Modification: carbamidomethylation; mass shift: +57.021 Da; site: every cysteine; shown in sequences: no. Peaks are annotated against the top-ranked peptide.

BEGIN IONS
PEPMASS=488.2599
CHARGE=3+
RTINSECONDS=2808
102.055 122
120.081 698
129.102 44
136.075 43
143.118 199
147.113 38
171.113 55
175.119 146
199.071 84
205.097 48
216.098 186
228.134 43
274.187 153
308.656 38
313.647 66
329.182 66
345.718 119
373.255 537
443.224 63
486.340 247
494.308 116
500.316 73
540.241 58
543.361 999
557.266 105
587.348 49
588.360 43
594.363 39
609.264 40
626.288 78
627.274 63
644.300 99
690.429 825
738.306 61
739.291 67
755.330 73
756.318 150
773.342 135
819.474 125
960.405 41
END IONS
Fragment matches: y1 175.119 | y2 274.187 | y3 373.255 | y4 486.340 | y5 543.361 | y6 690.429 | y6(2+) 345.718 | y7 819.474 | b2 216.098 | b3 329.182 | b4 443.224 | b5 557.266 | b6 644.300 | b7 773.342 | b2-NH3 199.071 | b5-NH3 540.241 | b6-H2O 626.288 | b6-NH3 627.274 | b7-H2O 755.330 | b7-NH3 756.318 | b9-NH3 960.405 | int(GI-CO) 143.118 | int(GI) 171.113 | int(FG) 205.097 | int(NI) 228.134 | imm E 102.055 | imm F 120.081
Assignment: TNINNSEFGIVVR, probability 99%
Modified residues: none | Error: +0.2 ppm | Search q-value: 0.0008 | Protein match: Mitotic chromosome and X-chromosome-associated protein mix-1 (mix-1, Q09591) | Precursor neutral mass: 1461.758 Da

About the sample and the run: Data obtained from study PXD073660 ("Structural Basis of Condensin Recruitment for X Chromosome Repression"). The biological source of the sample is Caenorhabditis elegans. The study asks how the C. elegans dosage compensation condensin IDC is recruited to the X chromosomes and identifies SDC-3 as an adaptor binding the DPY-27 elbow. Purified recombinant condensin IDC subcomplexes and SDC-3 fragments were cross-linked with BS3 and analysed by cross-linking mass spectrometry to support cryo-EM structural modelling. The sample: treatment: BS3 cross-linking; dose: 0.5 mM BS3; extract: in-gel trypsin digest of cross-linked bands. Proteolytic enzyme: trypsin. The instrument in this experiment was Orbitrap Ascend.